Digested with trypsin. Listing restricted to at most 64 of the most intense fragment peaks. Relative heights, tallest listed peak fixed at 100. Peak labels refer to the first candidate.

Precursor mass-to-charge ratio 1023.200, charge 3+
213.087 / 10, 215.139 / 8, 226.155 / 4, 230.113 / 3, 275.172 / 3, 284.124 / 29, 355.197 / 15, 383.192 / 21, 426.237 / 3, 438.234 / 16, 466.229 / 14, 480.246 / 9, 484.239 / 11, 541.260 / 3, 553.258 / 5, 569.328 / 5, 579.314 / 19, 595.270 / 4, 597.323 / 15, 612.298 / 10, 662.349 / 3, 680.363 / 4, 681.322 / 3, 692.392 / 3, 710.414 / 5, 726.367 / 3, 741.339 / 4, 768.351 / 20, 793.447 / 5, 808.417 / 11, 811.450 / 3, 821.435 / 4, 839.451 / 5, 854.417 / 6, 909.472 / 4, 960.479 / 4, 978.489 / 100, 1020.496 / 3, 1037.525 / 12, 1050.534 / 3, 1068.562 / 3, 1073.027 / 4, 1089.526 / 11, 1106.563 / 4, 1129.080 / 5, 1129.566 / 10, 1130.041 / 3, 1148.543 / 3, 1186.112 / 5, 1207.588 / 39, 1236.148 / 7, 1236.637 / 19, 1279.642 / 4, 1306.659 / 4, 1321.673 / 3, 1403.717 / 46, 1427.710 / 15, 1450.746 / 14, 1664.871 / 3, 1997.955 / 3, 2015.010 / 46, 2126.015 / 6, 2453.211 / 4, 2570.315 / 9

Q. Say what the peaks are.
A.
int(PD): 213.087
b2: 215.139
int(PK): 226.155
int(TQ): 230.113
y3: 275.172
int(PDA): 284.124
int(EPK): 355.197
int(PDAV): 383.192
int(QPVT): 426.237
y4: 438.234
b5-H2O: 480.246
int(EPKE): 484.239
int(PISQD): 541.260
y5: 553.258
a6: 569.328
b6-H2O: 579.314
b6: 597.323
int(PKEEQ): 612.298
b7-H2O: 680.363
y6: 681.322
y7: 768.351
b8-H2O: 793.447
b8: 811.450
y9-H2O: 960.479
y9: 978.489
y10-NH3: 1089.526
y10: 1106.563
y20++: 1129.080
y11: 1207.588
y22++: 1236.148
y12: 1306.659
y13: 1403.717
b15: 1664.871
y18-NH3: 1997.955
y18: 2015.010
y19-H2O: 2126.015
y23: 2570.315

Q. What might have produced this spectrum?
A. TLPDAVTIIEPKEEQPVTQPISQDYGAK
Certainty: very high

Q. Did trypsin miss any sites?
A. 1 altogether: after K12.

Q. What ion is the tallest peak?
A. At m/z 978.489: y9, corresponding to the last 9 residues (PISQDYGAK), charge 1+.